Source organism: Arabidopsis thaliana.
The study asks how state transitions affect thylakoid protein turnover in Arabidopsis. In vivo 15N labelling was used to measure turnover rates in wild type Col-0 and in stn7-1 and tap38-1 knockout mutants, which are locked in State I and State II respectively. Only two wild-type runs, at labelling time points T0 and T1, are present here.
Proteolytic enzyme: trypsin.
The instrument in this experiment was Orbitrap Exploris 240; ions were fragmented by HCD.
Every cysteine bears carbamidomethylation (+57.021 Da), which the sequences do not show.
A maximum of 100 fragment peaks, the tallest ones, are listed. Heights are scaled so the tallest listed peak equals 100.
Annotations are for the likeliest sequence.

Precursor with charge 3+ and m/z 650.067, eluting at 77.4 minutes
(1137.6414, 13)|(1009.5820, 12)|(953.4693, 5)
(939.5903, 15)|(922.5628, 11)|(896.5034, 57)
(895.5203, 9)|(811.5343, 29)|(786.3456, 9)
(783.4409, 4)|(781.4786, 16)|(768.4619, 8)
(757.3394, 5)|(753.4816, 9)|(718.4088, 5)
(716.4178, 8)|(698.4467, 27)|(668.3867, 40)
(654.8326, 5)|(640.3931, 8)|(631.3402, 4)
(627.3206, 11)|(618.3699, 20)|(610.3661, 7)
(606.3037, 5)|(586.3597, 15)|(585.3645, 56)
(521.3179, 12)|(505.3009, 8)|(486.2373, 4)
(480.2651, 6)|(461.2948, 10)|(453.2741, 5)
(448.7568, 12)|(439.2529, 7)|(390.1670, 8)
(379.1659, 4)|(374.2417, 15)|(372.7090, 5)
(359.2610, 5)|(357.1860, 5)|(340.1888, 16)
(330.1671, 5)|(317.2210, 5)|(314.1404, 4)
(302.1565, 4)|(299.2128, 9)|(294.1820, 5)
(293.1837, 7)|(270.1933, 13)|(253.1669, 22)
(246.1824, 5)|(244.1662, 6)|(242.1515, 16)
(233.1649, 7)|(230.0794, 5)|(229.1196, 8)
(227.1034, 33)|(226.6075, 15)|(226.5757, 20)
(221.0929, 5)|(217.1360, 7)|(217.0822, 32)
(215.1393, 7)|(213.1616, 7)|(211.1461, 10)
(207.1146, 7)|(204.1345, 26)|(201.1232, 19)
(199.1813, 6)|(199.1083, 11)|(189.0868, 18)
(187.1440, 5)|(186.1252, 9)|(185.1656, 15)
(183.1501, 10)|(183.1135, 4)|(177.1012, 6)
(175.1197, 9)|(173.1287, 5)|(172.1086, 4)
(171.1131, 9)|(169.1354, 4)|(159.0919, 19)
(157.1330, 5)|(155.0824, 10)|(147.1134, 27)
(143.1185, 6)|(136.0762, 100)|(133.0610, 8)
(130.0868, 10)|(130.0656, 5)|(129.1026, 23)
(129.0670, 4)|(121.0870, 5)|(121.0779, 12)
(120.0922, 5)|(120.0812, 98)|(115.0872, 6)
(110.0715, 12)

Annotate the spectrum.
120.0812 -> immonium F, 129.1026 -> y1-H2O, 130.0868 -> y1-NH3, 147.1134 -> y1, 175.1197 -> b3-H2O²⁺, 246.1824 -> y2, 253.1669 -> b2-NH3, 270.1933 -> b2, 293.1837 -> y5²⁺, 340.1888 -> internal LPE, 359.2610 -> y3, 439.2529 -> internal PELV, 448.7568 -> b8²⁺, 453.2741 -> internal ILPE, 461.2948 -> y8-H2O²⁺, 505.3009 -> b9²⁺, 521.3179 -> b5, 585.3645 -> y5, 640.3931 -> a6, 668.3867 -> b6, 698.4467 -> y6, 753.4816 -> a7, 781.4786 -> b7, 811.5343 -> y7, 896.5034 -> b8, 922.5628 -> y8-NH3, 939.5903 -> y8, 1009.5820 -> b9, 1137.6414 -> b10

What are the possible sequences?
{"IRPPGFIN(deam)LQILPELVK": "99%"}